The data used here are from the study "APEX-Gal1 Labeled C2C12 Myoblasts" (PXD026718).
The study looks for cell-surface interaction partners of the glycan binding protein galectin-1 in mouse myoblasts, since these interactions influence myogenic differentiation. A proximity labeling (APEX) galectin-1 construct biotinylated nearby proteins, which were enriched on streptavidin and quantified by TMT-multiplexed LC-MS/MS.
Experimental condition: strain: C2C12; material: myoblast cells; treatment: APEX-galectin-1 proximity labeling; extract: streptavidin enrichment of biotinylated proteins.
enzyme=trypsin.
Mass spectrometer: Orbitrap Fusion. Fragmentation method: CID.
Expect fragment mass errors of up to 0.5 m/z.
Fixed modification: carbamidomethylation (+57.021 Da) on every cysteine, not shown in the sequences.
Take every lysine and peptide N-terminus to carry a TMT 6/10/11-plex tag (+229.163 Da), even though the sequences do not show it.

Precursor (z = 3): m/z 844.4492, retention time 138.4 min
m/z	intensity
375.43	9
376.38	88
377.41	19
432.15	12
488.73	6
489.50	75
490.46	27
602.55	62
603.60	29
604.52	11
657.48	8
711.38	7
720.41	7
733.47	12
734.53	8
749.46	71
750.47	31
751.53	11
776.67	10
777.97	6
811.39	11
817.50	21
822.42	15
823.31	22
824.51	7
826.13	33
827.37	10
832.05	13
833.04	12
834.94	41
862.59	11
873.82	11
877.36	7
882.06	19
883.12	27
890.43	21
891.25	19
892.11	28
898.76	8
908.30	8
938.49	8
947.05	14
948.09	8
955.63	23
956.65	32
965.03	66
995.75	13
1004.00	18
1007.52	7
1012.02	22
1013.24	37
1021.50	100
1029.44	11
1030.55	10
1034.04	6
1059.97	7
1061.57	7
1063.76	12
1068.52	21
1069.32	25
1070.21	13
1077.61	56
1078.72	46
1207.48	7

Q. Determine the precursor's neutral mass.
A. (m/z − 1.00728) × 3 = 2530.326 Da.

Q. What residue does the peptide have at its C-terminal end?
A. K (lysine).

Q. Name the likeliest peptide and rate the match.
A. THPNFNGNTLDNDIM[Oxidation]LIK
Chance of being right: 99%

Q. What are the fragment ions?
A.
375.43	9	y4++
376.38	88	y1
377.41	19	y1 13C
432.15	12	y5++
488.73	6	?
489.50	75	y2
490.46	27	y2 13C
602.55	62	y3
603.60	29	y3 13C
604.52	11	?
657.48	8	?
711.38	7	y10++
720.41	7	?
733.47	12	?
734.53	8	?
749.46	71	y4
750.47	31	y4 13C
751.53	11	?
776.67	10	?
777.97	6	b12++
811.39	11	?
817.50	21	?
822.42	15	?
823.31	22	?
824.51	7	?
826.13	33	?
827.37	10	?
832.05	13	?
833.04	12	?
834.94	41	?
862.59	11	y5
873.82	11	?
877.36	7	?
882.06	19	?
883.12	27	b14-H2O++
890.43	21	?
891.25	19	?
892.11	28	b14++
898.76	8	?
908.30	8	?
938.49	8	?
947.05	14	?
948.09	8	?
955.63	23	?
956.65	32	b15-H2O++
965.03	66	?
995.75	13	?
1004.00	18	?
1007.52	7	?
1012.02	22	?
1013.24	37	b16-H2O++
1021.50	100	?
1029.44	11	?
1030.55	10	?
1034.04	6	?
1059.97	7	?
1061.57	7	?
1063.76	12	?
1068.52	21	?
1069.32	25	?
1070.21	13	?
1077.61	56	?
1078.72	46	?
1207.48	7	?